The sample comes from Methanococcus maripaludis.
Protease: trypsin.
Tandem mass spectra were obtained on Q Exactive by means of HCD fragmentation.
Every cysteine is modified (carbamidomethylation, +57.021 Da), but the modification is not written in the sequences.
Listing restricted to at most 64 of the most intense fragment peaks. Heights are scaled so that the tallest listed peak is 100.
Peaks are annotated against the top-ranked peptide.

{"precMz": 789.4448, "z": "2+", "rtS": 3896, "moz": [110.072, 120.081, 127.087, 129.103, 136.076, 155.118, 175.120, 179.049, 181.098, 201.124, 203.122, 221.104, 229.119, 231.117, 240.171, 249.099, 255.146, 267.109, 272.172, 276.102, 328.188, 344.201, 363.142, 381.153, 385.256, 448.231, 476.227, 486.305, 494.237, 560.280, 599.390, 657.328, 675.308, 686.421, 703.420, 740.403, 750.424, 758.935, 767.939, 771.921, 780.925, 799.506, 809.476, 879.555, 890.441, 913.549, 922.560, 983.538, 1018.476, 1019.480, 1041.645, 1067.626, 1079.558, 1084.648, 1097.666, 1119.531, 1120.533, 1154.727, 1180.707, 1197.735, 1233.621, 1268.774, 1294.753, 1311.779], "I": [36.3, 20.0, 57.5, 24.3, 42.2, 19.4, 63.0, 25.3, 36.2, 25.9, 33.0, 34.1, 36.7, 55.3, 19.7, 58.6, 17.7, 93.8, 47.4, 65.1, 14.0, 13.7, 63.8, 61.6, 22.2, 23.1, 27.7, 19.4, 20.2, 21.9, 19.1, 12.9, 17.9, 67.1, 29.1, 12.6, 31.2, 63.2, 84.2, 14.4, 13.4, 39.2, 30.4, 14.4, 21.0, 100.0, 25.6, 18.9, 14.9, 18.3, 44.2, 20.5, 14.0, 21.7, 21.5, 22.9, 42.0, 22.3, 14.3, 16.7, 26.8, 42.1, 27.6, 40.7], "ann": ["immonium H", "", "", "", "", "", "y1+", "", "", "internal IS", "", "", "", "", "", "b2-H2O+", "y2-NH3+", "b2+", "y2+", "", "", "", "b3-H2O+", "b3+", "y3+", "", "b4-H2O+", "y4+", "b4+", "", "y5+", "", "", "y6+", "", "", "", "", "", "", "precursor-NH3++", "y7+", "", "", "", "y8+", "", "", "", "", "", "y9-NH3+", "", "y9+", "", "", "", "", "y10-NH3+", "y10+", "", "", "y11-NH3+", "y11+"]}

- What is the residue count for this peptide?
  Length: 13 residues.

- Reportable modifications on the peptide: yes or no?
  Yes, specifically carbamylation on K5.

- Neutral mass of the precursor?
  In daltons, 1576.875, from (m/z − 1.00728) × 2.

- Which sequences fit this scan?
  - EHNLK(+43.01)NISLTLPR | very likely

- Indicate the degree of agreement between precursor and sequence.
  The deviation from the calculated m/z of 789.4415 is +4.1 ppm.

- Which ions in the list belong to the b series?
  b2, b3 and b4.

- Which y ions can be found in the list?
  y1, y2, y3, y4, y5, y6, y7, y8, y9, y10 and y11.

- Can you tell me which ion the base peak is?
  That peak, m/z 913.549, is y8+: the last 8 residues (NISLTLPR), charge 1+.